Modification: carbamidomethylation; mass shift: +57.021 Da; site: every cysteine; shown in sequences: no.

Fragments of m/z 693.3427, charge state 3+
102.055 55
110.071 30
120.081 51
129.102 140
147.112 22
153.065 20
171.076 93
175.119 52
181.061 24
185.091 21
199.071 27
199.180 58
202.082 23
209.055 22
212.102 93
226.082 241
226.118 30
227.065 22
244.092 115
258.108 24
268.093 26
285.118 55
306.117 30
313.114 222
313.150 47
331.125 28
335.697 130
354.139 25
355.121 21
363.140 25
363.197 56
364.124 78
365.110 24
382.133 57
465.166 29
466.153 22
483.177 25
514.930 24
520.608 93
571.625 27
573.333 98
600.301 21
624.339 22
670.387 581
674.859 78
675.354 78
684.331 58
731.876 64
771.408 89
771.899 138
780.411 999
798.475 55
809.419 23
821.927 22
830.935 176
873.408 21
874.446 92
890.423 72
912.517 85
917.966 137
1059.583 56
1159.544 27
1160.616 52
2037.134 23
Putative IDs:
1) ENSSTPNTSTFNKPPITSR (prob. 0.99)
PTMs: none
Formula: C87H140N26O33
Calculated monoisotopic mass: 2077.0076 Da
Precursor error: -0.6 ppm
Backbone bonds with an ion: 14 of 18
Protein match: Calponin-homology (CH) domain-containing protein (DDB_G0267974, Q55FS4)
Species: Dictyostelium discoideum
Observed mass: 2077.006 Da
Stretches of unproven order: E1-N2, S9-T10, P15-I16, T17-S18
Annotated peaks: 175.119: y1, 363.197: y3, 573.333: y5, 670.387: y6, 335.697: y6++, 798.475: y7, 912.517: y8, 1059.583: y9, 624.339: y11++, 674.859: y12++, 731.876: y13++, 780.411: y14++, 830.935: y15++, 874.446: y16++, 917.966: y17++, 244.092: b2, 331.125: b3, 771.408: y14-H2O++, 771.899: y14-NH3++, 821.927: y15-H2O++, 226.082: b2-H2O, 227.065: b2-NH3, 313.114: b3-H2O, 102.055: a1, 202.082: int NS, 212.102: int PN, 313.150: int TPN, 120.081: imm(F)

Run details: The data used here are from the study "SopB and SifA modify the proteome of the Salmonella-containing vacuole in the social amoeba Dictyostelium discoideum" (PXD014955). Organisms in this study: Dictyostelium discoideum and Salmonella enterica subsp. enterica serovar Typhimurium str. 14028S. Recorded for this sample: fraction: gel slice 3. Protease for the digest: trypsin. The measurements used Q Exactive as the mass spectrometer and HCD for fragmentation.